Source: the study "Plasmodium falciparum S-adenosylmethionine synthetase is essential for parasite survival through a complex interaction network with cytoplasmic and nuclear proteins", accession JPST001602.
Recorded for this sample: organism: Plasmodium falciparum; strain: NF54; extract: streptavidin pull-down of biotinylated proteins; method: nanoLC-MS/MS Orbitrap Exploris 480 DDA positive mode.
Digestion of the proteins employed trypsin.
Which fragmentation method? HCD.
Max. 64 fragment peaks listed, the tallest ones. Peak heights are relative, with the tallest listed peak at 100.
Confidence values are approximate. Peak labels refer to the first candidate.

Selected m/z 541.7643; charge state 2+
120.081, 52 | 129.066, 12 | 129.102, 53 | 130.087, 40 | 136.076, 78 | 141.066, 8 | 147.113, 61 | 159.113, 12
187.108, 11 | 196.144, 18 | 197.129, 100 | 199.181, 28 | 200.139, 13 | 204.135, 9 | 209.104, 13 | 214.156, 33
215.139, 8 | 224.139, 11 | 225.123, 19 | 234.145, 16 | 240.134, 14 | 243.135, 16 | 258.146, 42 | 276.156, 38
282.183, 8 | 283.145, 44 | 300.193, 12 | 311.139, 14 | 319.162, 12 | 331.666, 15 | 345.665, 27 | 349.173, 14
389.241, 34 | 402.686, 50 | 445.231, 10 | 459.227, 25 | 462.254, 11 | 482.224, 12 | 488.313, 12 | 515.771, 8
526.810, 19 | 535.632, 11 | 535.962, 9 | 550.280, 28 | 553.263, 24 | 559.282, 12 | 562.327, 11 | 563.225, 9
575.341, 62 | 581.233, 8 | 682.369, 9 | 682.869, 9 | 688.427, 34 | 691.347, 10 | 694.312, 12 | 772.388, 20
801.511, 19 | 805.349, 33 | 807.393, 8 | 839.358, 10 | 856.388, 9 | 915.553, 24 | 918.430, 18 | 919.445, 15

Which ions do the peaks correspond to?
147.11 is y1, 234.15 is y2, 349.17 is y3, 462.25 is y4, 772.39 is y6, 919.45 is y7, 311.14 is b2, 129.10 is y1-H2O, 130.09 is y1-NH3, 445.23 is y4-NH3, 283.15 is a2, 120.08 is imm. F, 136.08 is imm. Y

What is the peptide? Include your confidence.
YFFYIDSK (firm, 99%)
Probably co-isolated: QLEEAHNLISVLEK [z=3] - 276.16 is y2, 389.24 is y3, 575.34 is y5, 688.43 is y6, 801.51 is y7, 915.55 is y8